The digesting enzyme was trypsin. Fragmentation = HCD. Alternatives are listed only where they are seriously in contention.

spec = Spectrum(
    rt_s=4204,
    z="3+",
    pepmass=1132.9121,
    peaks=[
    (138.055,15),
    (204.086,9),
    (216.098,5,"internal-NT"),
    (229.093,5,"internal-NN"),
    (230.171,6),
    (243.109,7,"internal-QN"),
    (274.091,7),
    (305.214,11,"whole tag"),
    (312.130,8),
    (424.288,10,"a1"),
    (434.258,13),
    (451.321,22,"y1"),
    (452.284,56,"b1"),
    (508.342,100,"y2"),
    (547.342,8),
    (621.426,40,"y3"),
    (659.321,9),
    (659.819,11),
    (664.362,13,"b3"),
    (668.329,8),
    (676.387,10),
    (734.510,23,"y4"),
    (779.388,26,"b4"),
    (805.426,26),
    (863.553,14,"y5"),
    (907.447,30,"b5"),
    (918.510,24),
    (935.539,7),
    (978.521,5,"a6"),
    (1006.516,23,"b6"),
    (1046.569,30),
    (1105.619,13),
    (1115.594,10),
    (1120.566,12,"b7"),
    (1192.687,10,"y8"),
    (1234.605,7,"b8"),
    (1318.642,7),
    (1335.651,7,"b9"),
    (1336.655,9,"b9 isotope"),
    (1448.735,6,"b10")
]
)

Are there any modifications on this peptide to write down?
Modified: yes (a TMTpro tag on the N-terminus and a TMTpro tag on K26).

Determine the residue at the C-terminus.
Lysine, K.

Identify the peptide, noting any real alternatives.
[TMTpro]-FPDDQVNNTIQNGGGDDLSNQELIGK[TMTpro], 99%

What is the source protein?
Mis18-binding protein 1 (MIS18BP1, Q6P0N0), residues 562 to 587.